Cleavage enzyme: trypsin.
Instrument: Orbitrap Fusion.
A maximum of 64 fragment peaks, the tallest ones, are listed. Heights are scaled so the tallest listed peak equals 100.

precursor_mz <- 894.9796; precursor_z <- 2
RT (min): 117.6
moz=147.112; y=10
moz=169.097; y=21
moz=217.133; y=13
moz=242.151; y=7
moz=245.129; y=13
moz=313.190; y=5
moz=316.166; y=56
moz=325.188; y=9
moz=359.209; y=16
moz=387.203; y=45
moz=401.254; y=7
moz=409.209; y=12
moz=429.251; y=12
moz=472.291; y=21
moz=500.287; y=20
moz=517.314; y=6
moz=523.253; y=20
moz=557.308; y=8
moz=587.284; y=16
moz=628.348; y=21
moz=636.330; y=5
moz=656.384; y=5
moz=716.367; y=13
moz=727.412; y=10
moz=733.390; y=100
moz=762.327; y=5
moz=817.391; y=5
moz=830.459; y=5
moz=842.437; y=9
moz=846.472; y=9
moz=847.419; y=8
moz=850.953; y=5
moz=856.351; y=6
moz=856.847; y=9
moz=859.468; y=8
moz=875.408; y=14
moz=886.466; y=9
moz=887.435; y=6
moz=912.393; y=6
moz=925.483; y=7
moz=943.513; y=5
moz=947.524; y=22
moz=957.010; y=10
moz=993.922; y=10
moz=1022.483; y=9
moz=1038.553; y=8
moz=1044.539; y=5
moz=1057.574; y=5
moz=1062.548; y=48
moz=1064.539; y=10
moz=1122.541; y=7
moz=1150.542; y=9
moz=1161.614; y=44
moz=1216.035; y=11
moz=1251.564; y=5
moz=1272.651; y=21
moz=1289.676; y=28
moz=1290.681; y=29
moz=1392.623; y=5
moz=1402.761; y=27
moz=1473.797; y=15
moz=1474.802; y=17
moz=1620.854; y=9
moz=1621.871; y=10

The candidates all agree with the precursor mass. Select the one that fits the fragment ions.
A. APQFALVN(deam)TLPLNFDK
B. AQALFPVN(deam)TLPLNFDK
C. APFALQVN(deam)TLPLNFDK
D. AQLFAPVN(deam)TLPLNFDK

C, sequence APFALQVN(deam)TLPLNFDK. Matched b and y ions by option: 16 for A, 14 for B, 21 for C and 15 for D.

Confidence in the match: very high, 99%
What each peak is:
147.112  y1
169.097  b2
217.133  int(PF-CO)
242.151  int(LQ)
245.129  int(PF)
313.190  int(ALQ)
316.166  b3
325.188  int(PLN)
359.209  a4
387.203  b4
409.209  y3
429.251  int(PFAL)
472.291  a5
500.287  b5
523.253  y4
557.308  int(PFALQ)
587.284  int(PLNFD)
628.348  b6
636.330  y5
656.384  int(PFALQV)
716.367  y6-NH3
727.412  b7
733.390  y6
842.437  b8
846.472  y7
850.953  y15-NH3 2+
859.468  y15 2+
886.466  p-NH3 2+
925.483  b9-H2O
947.524  y8
1038.553  b10-H2O
1044.539  y9-H2O
1062.548  y9
1161.614  y10
1272.651  y11-NH3
1289.676  y11
1290.681  y11 M+1
1402.761  y12
1473.797  y13
1474.802  y13 M+1
1620.854  y14
1621.871  y14 M+1